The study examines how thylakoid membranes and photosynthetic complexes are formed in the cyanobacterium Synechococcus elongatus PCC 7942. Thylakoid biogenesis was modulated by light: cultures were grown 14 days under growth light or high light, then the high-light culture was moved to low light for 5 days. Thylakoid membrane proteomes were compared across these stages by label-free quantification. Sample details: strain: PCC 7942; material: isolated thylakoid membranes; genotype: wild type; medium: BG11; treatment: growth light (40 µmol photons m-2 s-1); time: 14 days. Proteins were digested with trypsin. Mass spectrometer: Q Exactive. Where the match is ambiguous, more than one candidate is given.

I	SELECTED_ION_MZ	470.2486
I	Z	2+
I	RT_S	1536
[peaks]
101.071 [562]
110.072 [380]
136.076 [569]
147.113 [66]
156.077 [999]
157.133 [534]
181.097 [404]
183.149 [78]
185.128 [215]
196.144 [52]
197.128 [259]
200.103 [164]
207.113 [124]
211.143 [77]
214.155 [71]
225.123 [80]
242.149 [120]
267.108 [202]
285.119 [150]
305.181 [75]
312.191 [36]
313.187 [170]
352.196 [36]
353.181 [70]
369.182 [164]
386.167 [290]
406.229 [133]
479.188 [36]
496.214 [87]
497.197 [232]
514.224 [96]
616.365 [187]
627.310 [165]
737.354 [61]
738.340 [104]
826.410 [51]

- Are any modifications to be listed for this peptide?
  No, there is none to report.

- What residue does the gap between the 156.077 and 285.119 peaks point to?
  A residue mass of 129.043, that of glutamate (E), matches the observed gap of 129.042.

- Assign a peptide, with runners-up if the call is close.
  LAQLQTEH (almost certain)

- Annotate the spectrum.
  156.077 (y1+), 285.119 (y2+), 386.167 (y3+), 514.224 (y4+), 627.310 (y5+), 826.410 (y7+), 185.128 (b2+), 313.187 (b3+), 267.108 (y2-H2O+), 496.214 (y4-H2O+), 497.197 (y4-NH3+), 737.354 (y6-H2O+), 738.340 (y6-NH3+), 369.182 (y6-H2O++), 157.133 (a2+), 200.103 (internal-AQ), 214.155 (internal-QL-CO), 242.149 (internal-QL), 101.071 (immonium Q), 110.072 (immonium H)

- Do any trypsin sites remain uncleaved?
  No missed cleavages.

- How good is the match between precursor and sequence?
  m/z (calc) = 470.2483; error = +0.5 ppm.

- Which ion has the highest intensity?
  The identity of the m/z 156.077 peak is y1+: the last residue (H), charge 1+.